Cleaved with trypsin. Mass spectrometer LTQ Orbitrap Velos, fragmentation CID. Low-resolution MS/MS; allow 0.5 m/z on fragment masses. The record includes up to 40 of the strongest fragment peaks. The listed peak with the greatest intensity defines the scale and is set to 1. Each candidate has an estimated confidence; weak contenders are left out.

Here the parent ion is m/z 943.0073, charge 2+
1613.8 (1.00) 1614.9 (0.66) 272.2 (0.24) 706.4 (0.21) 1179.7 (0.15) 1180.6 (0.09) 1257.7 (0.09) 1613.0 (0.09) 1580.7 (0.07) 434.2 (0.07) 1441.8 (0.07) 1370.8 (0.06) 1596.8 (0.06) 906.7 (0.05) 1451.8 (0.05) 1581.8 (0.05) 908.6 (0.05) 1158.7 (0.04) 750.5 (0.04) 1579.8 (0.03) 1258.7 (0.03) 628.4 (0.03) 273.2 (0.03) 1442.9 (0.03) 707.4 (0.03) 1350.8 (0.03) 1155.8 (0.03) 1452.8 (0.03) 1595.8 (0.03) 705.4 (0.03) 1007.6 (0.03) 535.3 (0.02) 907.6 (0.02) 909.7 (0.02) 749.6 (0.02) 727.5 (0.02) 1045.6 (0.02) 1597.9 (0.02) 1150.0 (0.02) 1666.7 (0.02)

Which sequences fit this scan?
1) (itraq8)-ETGNPGGQLVLAGDPR, very strong

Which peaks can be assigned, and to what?
y2 = 272.2 | y6 = 628.4 | y7 = 727.5 | y12 = 1179.7 | y14 = 1350.8 | y15 = 1451.8 | b1 = 434.2 | b2 = 535.3 | b4 = 706.4 | b8 = 1045.6 | b9 = 1158.7 | b10 = 1257.7 | b11 = 1370.8 | b12 = 1441.8 | b14 = 1613.8 | y10-H2O = 1007.6 | b14-H2O = 1595.8 | b14-NH3 = 1596.8 | b4 isotope = 707.4 | y12 isotope = 1180.6 | b10 isotope = 1258.7 | b12 isotope = 1442.9 | y15 isotope = 1452.8 | b14-NH3 isotope = 1597.9 | b14 isotope = 1614.9